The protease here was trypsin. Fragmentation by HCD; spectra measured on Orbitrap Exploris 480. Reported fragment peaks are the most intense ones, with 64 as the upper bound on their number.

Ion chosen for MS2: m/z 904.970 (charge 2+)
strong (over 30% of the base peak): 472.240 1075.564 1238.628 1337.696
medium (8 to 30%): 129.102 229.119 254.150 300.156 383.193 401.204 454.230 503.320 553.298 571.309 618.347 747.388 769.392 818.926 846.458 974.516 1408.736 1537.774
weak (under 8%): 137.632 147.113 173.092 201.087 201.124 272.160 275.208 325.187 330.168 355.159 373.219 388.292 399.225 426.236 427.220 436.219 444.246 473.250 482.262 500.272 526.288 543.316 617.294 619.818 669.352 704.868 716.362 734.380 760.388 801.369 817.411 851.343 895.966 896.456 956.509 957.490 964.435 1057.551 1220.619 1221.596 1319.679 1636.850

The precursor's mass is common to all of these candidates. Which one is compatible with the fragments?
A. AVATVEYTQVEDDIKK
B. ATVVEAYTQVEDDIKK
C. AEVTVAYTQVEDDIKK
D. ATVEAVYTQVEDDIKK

D, namely ATVEAVYTQVEDDIKK.

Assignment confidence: 99%
Assignments: y10 1238.628 | y9 1075.564 | y11 1337.696 | b5 472.240 | b5-H2O 454.230 | b3-H2O 254.150 | y12 1408.736 | b4 401.204 | b6-H2O 553.298 | y6 747.388 | internal VEA 300.156 | y7 846.458 | y8 974.516 | b6 571.309 | y13 1537.774 | internal VE 229.119 | y13(2+) 769.392 | y1-H2O 129.102 | y5 618.347 | y14(2+) 818.926 | b4-H2O 383.193 | y4 503.320 | y8-NH3 957.490 | b2 173.092 | y2 275.208 | prec-H2O(2+) 895.966 | a5 444.246 | y12(2+) 704.868 | y10-H2O 1220.619 | y1 147.113 | y3 388.292 | a6 543.316 | internal TV 201.124 | b3 272.160 | b7-H2O 716.362 | prec-NH3(2+) 896.456 | internal TVE 330.168 | y10(2+) 619.818 | internal VEAV 399.225 | y10-NH3 1221.596 | y11(2+) 669.352 | y13-H2O(2+) 760.388 | b7 734.380 | b8-H2O 817.411 | y11-H2O 1319.679 | y9-H2O 1057.551 | internal EA 201.087 | y14 1636.850 | y8-H2O 956.509